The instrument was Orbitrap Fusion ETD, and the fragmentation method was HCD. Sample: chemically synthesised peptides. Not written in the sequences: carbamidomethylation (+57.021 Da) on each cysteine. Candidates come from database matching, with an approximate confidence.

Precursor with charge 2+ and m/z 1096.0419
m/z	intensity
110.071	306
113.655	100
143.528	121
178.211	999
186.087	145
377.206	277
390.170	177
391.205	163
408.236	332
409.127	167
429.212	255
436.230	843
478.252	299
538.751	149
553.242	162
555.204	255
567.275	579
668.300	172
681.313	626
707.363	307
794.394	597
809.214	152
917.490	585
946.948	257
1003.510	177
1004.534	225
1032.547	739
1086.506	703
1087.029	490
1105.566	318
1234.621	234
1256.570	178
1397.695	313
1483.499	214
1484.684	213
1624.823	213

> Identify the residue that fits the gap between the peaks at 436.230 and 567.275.
The spacing comes out at 131.045. That corresponds to methionine (M), residue mass 131.040.

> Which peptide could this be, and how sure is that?
ANLHMNLYETSPLTQTTEK
Est. probability: 0.99

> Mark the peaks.
377.206	y3
478.252	y4
707.363	y6
917.490	y8
1004.534	y9
1105.566	y10
1234.621	y11
1397.695	y12
1624.823	y14
946.948	y16^2
1003.510	y17^2
186.087	b2
436.230	b4
567.275	b5
681.313	b6
794.394	b7
1086.506	b9
1484.684	b13
1256.570	b11-18
408.236	a4
1087.029	precursor-18^2
391.205	int(NLY)
110.071	immonium H

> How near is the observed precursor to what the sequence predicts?
Error +3.0 ppm vs. calculated m/z 1096.0386.

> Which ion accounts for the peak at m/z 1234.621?
The peak at m/z 1234.621 is the ion y11, which here means the last 11 residues (ETSPLTQTTEK), charge 1+.

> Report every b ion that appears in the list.
b2, b4, b5, b6, b7, b9 and b13.

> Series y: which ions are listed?
y3, y4, y6, y8, y9, y10, y11, y12, y14, y16 and y17.